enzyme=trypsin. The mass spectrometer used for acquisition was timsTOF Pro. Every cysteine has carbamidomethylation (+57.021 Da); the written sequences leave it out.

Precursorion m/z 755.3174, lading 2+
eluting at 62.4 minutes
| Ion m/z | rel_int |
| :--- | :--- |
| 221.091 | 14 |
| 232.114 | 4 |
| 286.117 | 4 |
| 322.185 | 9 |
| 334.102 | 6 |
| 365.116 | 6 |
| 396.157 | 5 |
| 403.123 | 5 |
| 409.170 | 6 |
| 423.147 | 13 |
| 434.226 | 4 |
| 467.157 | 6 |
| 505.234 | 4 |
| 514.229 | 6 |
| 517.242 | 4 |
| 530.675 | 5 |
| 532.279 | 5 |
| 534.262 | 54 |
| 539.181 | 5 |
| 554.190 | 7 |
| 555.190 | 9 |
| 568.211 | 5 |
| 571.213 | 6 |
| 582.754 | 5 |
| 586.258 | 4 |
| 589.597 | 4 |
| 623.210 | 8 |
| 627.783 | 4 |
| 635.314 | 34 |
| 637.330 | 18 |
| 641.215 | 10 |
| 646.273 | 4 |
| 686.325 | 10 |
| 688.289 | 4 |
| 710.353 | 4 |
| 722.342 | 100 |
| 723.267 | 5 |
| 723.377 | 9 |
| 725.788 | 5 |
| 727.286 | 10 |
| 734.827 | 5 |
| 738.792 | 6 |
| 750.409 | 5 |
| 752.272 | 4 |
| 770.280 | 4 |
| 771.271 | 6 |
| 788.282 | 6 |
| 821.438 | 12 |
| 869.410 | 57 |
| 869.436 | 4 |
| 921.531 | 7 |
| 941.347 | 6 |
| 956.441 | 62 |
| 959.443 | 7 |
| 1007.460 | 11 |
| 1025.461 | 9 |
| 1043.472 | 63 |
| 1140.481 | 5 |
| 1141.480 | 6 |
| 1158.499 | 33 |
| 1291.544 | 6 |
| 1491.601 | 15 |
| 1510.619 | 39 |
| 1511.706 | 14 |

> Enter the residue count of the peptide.
Residue count: 13.

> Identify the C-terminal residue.
R = arginine.

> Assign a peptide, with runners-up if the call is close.
GYMDSSFSTPDFR (99%)

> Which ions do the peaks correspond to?
322.185: y(2) +FR, 534.262: y(4) +PD, 635.314: y(5) +T, 722.342: y(6) +S, 869.410: y(7) +F, 956.441: y(8) +S, 1043.472: y(9) +S, 1158.499: y(10) +D, 221.091: b(2) +GY, 467.157: b(4) +MD, 554.190: b(5) +S, 641.215: b(6) +S, 788.282: b(7) +F, 517.242: y(4)-NH3, 1025.461: y(9)-H2O, 1140.481: y(10)-H2O, 1141.480: y(10)-NH3, 623.210: b(6)-H2O, 770.280: b(7)-H2O, 334.102: int MDS, 409.170: int SSFS